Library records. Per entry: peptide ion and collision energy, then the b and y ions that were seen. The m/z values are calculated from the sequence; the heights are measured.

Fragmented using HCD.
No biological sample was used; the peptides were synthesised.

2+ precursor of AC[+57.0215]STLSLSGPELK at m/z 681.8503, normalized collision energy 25
147.113 7 y1
232.075 52 b2
260.197 6 y2
319.107 11 b3
420.155 7 b4
472.277 1 y9++
486.292 11 y4
533.239 11 b5
543.314 35 y5
620.271 4 b6
630.346 52 y6
646.332 11 y12++
733.355 4 b7
743.430 28 y7
820.387 3 b8
830.462 100 y8
943.546 34 y9
1044.594 27 y10
1103.504 2 b11
1131.626 89 y11
1216.588 2 b12

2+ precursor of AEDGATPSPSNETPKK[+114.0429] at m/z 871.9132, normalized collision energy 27
261.156 4 y1
316.114 3 b3
373.135 3 b4
444.173 7 b5
486.303 21 y3
545.220 16 b6
587.351 5 y4
599.807 14 y10++
650.331 13 y11++
714.360 3 y13++
729.305 3 b8
771.873 4 y14++
830.437 3 y6
1014.521 23 y8
1101.553 6 y9
1198.606 100 y10
1257.523 4 b13
1299.654 13 y11

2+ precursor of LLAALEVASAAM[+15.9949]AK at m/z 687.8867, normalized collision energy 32
147.113 5 y1
218.150 8 y2
227.175 100 b2
298.213 83 b3
365.185 23 y3
369.250 59 b4
436.222 25 y4
482.334 9 b5
507.260 20 y5
594.292 50 y6
611.376 13 b6
665.329 87 y7
710.445 4 b7
764.397 69 y8
781.482 1 b8
893.440 71 y9
1006.524 38 y10
1077.561 24 y11
1148.598 36 y12
1261.682 2 y13

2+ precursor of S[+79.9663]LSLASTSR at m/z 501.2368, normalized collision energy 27
175.119 5 y1
262.151 3 y2
281.090 14 b2
363.199 11 y3
368.122 12 b3
450.231 48 y4
481.206 2 b4
521.268 100 y5
634.352 40 y6
721.384 44 y7

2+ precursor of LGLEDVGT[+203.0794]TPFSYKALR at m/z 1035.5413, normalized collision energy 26
175.119 13 y1
284.197 3 b3
288.203 7 y2
359.240 16 y3
413.239 12 b4
487.335 10 y4
528.266 41 b5
627.335 35 b6
650.398 4 y5
684.356 11 b7
737.430 9 y6
771.912 6 y12++
893.947 4 y14++
981.552 100 y8
1082.599 43 y9
1386.726 3 y10
1443.748 33 y11
1542.816 7 y12

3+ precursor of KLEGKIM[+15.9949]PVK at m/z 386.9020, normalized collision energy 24
147.113 25 y1
242.186 5 b2
246.181 2 y2
302.180 7 y5++
335.218 3 b6++
343.234 19 y3
366.228 6 y6++
371.229 4 b3
394.739 29 y7++
408.736 5 b7++
428.250 3 b4
457.262 4 b8++
459.260 42 y8++
490.269 9 y4
506.797 24 b9++
515.802 100 y9++
556.345 5 b5
603.353 7 y5
788.470 9 y7
816.465 2 b7
917.512 2 y8

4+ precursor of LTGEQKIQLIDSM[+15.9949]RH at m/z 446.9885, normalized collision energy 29
156.077 22 y1
215.139 34 b2
273.626 23 y4++
312.178 4 y2
329.182 2 b6++
331.140 17 y5++
387.682 19 y6++
444.224 12 y7++
449.753 6 b8++
459.213 6 y3
462.250 4 y11+++
505.265 3 y12+++
506.295 1 b9++
508.253 8 y8++
524.272 44 y13+++
546.245 31 y4
557.954 44 y14+++
564.795 11 y9++
628.843 16 y10++
657.357 10 b6
661.272 100 y5
692.872 16 y11++
757.393 7 y12++
770.441 2 b7
774.356 37 y6
785.904 12 y13++
887.440 13 y7
898.499 15 b8
1015.499 6 y8
1128.583 3 y9

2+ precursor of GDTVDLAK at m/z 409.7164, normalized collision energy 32
147.113 36 y1
173.056 28 b2
218.150 47 y2
273.168 2 y5++
274.103 7 b3
323.692 2 y6++
331.234 37 y3
446.261 100 y4
545.329 57 y5
646.377 40 y6

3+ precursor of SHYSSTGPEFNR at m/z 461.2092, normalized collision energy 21
175.119 2 y1
218.619 1 y3++
225.098 7 b2
289.162 5 y2
331.666 100 y5++
360.177 35 y6++
388.162 5 b3
409.177 3 b8++
410.701 3 y7++
436.230 32 y3
473.699 3 b9++
475.194 6 b4
562.226 4 b5
565.273 21 y4
662.326 25 y5
719.347 10 y6
720.295 21 b7
946.390 1 b9

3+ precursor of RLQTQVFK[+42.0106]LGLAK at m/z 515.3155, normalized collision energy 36
147.113 57 y1
218.150 34 y2
270.192 11 b2
331.234 7 y3
388.255 52 y4
398.251 38 b3
499.299 31 b4
501.340 58 y5
627.357 100 b5
671.445 40 y6
726.426 28 b6
818.513 60 y7
873.494 32 b7
917.582 8 y8
1043.600 6 b8

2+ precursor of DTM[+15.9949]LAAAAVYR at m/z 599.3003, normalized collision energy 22
175.119 5 y1
217.082 5 b2
338.182 15 y2
364.117 54 b3
437.251 13 y3
477.201 36 b4
491.263 45 y9++
508.288 29 y4
541.787 7 y10++
548.238 40 b5
579.325 49 y5
619.276 22 b6
650.362 99 y6
690.313 13 b7
721.399 100 y7
761.350 8 b8
834.483 49 y8
860.418 5 b9
981.519 8 y9